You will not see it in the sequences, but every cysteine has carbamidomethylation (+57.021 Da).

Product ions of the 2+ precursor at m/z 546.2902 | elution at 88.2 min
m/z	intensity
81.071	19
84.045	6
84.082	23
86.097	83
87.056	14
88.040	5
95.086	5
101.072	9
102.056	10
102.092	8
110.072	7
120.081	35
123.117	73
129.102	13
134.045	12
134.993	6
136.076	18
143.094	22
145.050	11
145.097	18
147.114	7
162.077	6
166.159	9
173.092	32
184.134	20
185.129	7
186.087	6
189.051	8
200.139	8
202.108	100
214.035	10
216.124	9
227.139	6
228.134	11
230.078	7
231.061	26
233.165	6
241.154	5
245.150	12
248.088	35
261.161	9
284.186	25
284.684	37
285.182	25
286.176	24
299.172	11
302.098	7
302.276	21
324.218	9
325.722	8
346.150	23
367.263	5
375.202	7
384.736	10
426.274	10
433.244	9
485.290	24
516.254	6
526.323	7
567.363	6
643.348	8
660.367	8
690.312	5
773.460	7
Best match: TALFLNLAND
Certainty: 99%
Chemical formula: C49H78N12O16; Calculated monoisotopic mass: 1090.5659 Da; Error: -0.0 ppm; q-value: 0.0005; Protein's organism: Ectocarpus siliculosus; Specificity: one end was not made by the enzyme; Order not fixed by the main ion series: T1-A2, L5-N6
Ions assigned:
mz,ion
86.097,imm(L/I)
87.056,imm(N)
88.040,imm(D)
120.081,imm(F)
134.045,y1
145.097,a2
173.092,b2
230.078,y2-18
231.061,y2-17
248.088,y2
286.176,b3
299.172,int. NLA
302.098,y3-17
375.202,int. FLN
433.244,b4
643.348,b6-17
660.367,b6
773.460,b7

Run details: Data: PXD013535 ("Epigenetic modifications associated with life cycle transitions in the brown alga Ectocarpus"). Organism: Ectocarpus siliculosus. Sample details: strain: Ec32; material: histones from isolated nuclei; extract: acid-extracted histones, SDS-PAGE gel band, protease digest. Digestion was done with trypsin. The peptide ions were fragmented by HCD; the mass spectrometer was Q Exactive HF-X.